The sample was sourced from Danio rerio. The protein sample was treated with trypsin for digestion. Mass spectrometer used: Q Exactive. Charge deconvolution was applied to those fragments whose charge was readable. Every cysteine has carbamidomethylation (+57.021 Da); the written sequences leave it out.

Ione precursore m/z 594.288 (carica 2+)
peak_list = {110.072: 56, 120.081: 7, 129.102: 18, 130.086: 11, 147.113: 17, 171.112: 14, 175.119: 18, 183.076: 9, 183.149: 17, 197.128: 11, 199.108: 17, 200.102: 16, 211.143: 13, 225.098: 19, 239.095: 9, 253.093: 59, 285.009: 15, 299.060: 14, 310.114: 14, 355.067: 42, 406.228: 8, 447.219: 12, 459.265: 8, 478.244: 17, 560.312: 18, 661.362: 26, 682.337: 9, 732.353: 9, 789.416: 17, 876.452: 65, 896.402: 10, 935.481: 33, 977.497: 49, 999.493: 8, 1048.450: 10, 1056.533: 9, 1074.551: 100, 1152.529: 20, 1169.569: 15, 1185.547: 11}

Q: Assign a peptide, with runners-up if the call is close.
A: DHGPVFEASTK
Confidence: near certain, 99%
Could also be: none close

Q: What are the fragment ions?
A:
| m/z | ion |
|---|---|
| 147.113 | y1 |
| 406.228 | y4 |
| 682.337 | y6 |
| 935.481 | y9 |
| 253.093 | b2 |
| 310.114 | b3 |
| 129.102 | y1-H2O |
| 130.086 | y1-NH3 |
| 225.098 | a2 |
| 110.072 | Imm-H |
| 120.081 | Imm-F |